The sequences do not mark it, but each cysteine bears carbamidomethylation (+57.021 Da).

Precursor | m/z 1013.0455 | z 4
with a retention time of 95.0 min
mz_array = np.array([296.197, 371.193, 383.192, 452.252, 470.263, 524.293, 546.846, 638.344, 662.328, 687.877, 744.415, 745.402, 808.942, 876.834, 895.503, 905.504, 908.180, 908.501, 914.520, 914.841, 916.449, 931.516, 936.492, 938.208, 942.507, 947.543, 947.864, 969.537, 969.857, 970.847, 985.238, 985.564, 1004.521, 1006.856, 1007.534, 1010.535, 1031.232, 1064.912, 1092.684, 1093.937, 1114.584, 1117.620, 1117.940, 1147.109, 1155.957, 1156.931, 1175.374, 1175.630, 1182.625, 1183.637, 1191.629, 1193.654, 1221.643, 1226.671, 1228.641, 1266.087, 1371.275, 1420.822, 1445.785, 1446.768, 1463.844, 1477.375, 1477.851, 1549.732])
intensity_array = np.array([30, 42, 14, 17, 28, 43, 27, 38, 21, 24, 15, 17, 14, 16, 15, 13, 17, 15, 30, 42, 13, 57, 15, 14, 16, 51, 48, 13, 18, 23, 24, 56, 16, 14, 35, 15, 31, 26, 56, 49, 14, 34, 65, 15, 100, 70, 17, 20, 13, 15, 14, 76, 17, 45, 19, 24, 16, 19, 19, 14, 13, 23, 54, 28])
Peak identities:
- y25+++, 931.52
- y26+++, 969.86
- y27+++, 1007.53
- y28+++, 1031.23
- y29+++, 1064.91
- y30+++, 1093.94
- y31+++, 1117.62
- y32+++, 1155.96
- y33+++, 1193.65
- y34+++, 1226.67
- b4+, 371.19
- b5+, 470.26
- y26-NH3++, 1445.79
- b5-H2O+, 452.25
- b11-H2O+, 1010.54
- int. PVV, 296.20
Matches:
- SSPVVIDASTAIDAPSNLRFLATTPNSLLVSWQPPRAR via the M+1 peak, 0.80
Precursor neutral mass: 4048.153 Da (M+1 peak)

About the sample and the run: Sample source (organism): Homo sapiens. Recorded for this sample: material: lung tissue; clinical group: lung adenocarcinoma tumor; method: nanoLC-MS/MS, Q Exactive Plus, data-dependent, label-free. Protease for the digest: trypsin. Spectra were acquired by HCD fragmentation.